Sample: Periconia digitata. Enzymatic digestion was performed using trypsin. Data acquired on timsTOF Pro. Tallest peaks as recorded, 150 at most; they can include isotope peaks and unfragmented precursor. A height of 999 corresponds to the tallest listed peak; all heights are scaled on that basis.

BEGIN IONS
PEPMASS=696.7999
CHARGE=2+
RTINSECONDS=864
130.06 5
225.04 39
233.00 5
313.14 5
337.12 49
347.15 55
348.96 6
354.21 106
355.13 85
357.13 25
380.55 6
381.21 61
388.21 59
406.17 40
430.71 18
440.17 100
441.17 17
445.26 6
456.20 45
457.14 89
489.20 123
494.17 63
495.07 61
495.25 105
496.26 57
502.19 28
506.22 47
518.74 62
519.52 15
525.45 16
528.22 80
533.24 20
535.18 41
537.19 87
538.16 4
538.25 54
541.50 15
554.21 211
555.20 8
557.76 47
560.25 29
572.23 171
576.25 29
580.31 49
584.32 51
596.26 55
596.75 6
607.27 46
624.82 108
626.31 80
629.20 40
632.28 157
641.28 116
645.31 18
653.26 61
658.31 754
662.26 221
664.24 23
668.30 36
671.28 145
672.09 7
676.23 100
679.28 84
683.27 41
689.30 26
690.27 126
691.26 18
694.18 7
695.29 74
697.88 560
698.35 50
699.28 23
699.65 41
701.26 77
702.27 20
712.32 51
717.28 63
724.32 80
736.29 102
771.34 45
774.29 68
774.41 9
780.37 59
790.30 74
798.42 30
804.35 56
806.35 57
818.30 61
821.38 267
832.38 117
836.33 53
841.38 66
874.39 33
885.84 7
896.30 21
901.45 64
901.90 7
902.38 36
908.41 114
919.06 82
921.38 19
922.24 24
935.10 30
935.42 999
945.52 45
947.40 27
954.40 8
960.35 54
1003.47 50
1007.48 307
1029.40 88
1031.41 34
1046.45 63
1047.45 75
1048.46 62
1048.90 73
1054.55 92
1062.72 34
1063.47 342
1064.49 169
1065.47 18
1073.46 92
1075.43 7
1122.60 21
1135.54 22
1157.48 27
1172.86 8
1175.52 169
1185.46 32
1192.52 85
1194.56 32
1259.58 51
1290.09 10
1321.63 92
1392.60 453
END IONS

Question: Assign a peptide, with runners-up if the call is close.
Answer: EAEQNYYNYAK (0.99)

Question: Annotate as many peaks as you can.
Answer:
m/z 381.21: y3
m/z 406.17: internal QNY
m/z 495.25: y4
m/z 496.26: y4 13C
m/z 554.21: b5-H2O
m/z 555.20: b5-NH3
m/z 572.23: b5
m/z 596.75: y9++
m/z 632.28: y10++
m/z 641.28: y5-NH3
m/z 658.31: y5
m/z 717.28: b6-H2O
m/z 804.35: y6-NH3
m/z 821.38: y6
m/z 935.42: y7
m/z 1046.45: y8-NH3
m/z 1047.45: y8-NH3 13C
m/z 1048.46: y8-NH3 13C2
m/z 1063.47: y8
m/z 1192.52: y9
m/z 1392.60: prec

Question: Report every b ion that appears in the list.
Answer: b5.

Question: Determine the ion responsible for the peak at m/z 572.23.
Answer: The signal at m/z 572.23 is annotated b5: the first 5 residues (EAEQN), charge 1+.

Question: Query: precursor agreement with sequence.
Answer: Theoretical m/z = 696.8070, thus error = -10.1 ppm.